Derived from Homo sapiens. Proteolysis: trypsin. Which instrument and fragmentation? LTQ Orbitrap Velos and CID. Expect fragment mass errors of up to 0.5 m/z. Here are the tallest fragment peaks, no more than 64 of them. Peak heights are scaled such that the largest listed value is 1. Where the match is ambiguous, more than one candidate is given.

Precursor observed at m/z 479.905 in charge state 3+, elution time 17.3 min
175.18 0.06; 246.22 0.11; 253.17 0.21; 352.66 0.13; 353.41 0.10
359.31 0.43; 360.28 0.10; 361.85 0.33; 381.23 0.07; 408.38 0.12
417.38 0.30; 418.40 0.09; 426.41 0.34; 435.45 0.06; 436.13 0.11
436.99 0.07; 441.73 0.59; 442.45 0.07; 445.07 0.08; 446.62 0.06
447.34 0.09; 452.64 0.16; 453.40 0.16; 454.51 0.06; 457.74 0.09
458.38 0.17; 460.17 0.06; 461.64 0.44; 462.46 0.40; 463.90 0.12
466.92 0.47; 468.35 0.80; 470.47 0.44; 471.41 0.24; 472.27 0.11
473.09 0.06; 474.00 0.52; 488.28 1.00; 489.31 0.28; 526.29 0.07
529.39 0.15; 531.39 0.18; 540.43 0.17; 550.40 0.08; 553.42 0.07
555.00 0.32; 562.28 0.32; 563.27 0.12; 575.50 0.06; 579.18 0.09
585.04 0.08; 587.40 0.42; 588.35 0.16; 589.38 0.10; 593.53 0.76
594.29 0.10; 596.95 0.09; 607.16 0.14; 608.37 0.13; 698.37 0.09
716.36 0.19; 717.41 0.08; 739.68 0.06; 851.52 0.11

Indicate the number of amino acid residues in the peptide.
12 residues long.

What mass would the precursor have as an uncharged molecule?
The calculation (m/z − 1.00728) × 3 returns 1436.693 Da.

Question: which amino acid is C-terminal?
Arginine (R)

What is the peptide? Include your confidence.
DHKPEDEVELAR, near certain

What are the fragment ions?
175.18 is y1 | 246.22 is y2 | 253.17 is b2 | 352.66 is b6-H2O^2+ | 359.31 is y3 | 360.28 is y3 M+1 | 361.85 is b6^2+ | 381.23 is b3 | 417.38 is b7-H2O^2+ | 426.41 is b7^2+ | 441.73 is y11^3+ | 466.92 is b8-H2O^2+ | 474.00 is p-H2O^3+ | 488.28 is y4 | 489.31 is y4 M+1 | 529.39 is y9^2+ | 531.39 is b9-H2O^2+ | 540.43 is b9^2+ | 587.40 is y5 | 588.35 is y5 M+1 | 593.53 is y10^2+ | 596.95 is b10^2+ | 716.36 is y6 | 717.41 is y6 M+1 | 851.52 is b7

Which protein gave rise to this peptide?
Protein phosphatase 1G (PPM1G, O15355), residues 365 to 376.

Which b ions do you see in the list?
b2, b3, b6, b7, b9 and b10.

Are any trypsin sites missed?
No missed sites.

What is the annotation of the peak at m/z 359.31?
m/z 359.31: y3, the last 3 residues (LAR), charge 1+.